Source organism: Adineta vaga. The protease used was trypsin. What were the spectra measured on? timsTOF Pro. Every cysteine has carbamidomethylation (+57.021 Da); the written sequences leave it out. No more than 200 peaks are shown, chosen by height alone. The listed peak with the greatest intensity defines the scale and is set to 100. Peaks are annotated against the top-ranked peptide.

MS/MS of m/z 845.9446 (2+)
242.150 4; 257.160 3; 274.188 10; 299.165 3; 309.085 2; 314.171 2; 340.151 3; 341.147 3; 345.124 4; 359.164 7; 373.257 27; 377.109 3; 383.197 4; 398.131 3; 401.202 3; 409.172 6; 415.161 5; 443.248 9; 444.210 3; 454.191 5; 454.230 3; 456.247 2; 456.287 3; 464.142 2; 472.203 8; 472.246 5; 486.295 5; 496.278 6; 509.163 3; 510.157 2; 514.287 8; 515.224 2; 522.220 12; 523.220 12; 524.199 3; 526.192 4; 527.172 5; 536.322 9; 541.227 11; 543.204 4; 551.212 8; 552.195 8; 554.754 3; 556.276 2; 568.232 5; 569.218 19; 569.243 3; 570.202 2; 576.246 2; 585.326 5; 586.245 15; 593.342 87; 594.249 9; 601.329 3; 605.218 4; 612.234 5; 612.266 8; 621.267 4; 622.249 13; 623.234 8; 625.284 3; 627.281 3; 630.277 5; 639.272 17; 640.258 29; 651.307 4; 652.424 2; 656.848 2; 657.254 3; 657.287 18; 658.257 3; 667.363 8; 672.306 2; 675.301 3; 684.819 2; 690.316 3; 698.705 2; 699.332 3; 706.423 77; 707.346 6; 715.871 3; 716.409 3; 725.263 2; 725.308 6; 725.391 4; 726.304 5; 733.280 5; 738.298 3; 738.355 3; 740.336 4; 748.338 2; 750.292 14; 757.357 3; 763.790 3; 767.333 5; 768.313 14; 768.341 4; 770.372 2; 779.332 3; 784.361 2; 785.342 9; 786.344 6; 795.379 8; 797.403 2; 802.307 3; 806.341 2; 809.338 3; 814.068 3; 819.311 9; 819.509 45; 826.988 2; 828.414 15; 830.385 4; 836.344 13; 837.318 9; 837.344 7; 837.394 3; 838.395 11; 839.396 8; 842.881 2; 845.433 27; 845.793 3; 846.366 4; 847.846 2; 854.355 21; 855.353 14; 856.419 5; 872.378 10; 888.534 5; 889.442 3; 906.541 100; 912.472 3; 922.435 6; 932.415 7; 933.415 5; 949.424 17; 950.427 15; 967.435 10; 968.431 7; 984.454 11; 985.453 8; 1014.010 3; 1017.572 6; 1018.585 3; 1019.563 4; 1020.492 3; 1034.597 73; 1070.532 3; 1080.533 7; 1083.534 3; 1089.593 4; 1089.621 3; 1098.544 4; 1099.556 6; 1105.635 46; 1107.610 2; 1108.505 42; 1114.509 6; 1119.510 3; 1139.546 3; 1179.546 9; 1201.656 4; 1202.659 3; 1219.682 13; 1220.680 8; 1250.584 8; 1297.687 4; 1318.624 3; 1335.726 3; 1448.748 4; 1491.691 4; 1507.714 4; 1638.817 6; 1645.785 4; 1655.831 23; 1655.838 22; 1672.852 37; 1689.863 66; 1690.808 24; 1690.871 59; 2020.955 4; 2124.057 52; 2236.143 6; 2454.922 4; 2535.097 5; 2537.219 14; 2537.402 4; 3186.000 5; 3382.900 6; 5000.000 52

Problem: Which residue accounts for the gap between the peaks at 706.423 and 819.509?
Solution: The peaks are 113.086 apart, matching leucine or isoleucine (L/I) with residue mass 113.084.

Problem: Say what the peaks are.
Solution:
257.160 y2-NH3
274.188 y2
340.151 b3-H2O
373.257 y3
444.210 a4
454.191 b4-H2O
472.203 b4
536.322 y4
568.232 b5-H2O
569.218 b5-NH3
586.245 b5
593.342 y5
601.329 y11-H2O++
639.272 b6-H2O
640.258 b6-NH3
657.287 b6
667.363 y12++
706.423 y6
715.871 y13-H2O++
767.333 b7-H2O
768.313 b7-NH3
768.341 b7-H2O M+1
785.342 b7
786.344 b7 M+1
819.509 y7
854.355 b8-H2O
855.353 b8-H2O M+1
872.378 b8
888.534 y8-H2O
906.541 y8
967.435 b9-H2O
968.431 b9-H2O M+1
1017.572 y9-NH3
1034.597 y9
1080.533 b10-H2O
1098.544 b10
1105.635 y10
1201.656 y11-H2O
1202.659 y11-H2O M+1
1219.682 y11
1220.680 y11 M+1
1318.624 b12
1448.748 y13
1690.871 parent

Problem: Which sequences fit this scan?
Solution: {"ELDNNAQSILGYVVR": 0.99}

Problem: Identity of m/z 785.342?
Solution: m/z 785.342 corresponds to b7, i.e. the first 7 residues (ELDNNAQ), charge 1+.